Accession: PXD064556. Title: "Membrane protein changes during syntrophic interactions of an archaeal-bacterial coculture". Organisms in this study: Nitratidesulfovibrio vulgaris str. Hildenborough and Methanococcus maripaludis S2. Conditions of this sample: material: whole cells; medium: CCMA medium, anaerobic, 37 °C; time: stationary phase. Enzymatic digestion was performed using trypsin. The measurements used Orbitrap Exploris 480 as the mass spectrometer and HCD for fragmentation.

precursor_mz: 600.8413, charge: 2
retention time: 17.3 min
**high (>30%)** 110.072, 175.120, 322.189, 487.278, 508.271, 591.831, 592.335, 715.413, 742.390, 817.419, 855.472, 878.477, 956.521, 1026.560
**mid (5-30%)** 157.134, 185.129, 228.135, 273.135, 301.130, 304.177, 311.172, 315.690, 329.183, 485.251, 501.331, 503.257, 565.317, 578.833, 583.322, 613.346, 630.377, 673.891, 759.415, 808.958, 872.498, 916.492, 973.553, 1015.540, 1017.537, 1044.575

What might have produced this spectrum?
AGVTLEEAVRR, 99%

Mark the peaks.
y1: 175.120
y4: 501.331
y5: 630.377
y5^2+: 315.690
y6: 759.415
y7: 872.498
y8: 973.553
y8^2+: 487.278
y10^2+: 565.317
b3: 228.135
b4: 329.183
b10: 1026.560
y5-NH3: 613.346
y6-NH3: 742.390
y7-NH3: 855.472
y8-NH3: 956.521
b4-H2O: 311.172
p-H2O^2+: 591.831
p-NH3^2+: 592.335

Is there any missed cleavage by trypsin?
Missed cleavage count: 1; located after R10.